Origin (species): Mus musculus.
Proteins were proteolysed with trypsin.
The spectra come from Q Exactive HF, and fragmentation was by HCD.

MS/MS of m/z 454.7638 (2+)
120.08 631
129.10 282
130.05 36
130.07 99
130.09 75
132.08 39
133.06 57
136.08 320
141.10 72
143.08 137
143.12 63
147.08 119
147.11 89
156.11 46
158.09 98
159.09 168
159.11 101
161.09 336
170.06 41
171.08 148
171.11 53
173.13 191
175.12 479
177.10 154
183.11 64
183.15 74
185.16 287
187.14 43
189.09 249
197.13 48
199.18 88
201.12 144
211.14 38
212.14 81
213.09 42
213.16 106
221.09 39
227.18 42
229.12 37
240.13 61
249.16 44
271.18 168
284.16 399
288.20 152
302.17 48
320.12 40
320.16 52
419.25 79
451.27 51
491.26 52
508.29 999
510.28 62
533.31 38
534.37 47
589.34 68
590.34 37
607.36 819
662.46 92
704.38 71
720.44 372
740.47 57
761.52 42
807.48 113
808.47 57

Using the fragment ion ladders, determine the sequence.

From precursor m/z 454.7638 and charge 2+, the neutral mass comes to 907.513 Da.

We read the y series from the C-terminus, starting from water plus a proton (19.018):
y1 175.12: +156.10 = R
y2 288.20: +113.08 = L/I
y3 451.27: +163.07 = Y
y4 508.29: +57.02 = G
y5 607.36: +99.07 = V
y6 720.44: +113.08 = L/I
y7 807.48: +87.04 = S
The gap from the last y ion to the whole peptide (MH+) is 101.04, which corresponds to T

b ladder, read from the N-terminal end, beginning with a proton (1.007):
b2 189.09: +188.08 = a gap, perhaps S + T
b3 302.17: +113.08 = L/I

Peptide matched to the spectrum: TSLVGYLR, computed mass 907.513 Da. Note that the steps do not separate L from I.

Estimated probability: 99%
Fragment ions: 136.08 [imm. Y], 158.09 [y1-NH3], 161.09 [a2], 171.08 [b2-H2O], 173.13 [int SL-CO], 175.12 [y1], 183.11 [int SL-H2O], 185.16 [int LV-CO], 189.09 [b2], 201.12 [int SL], 213.16 [int LV], 221.09 [int GY], 271.18 [y2-NH3], 284.16 [b3-H2O], 288.20 [y2], 302.17 [b3], 320.16 [int VGY], 451.27 [y3], 491.26 [y4-NH3], 508.29 [y4], 607.36 [y5], 720.44 [y6], 807.48 [y7]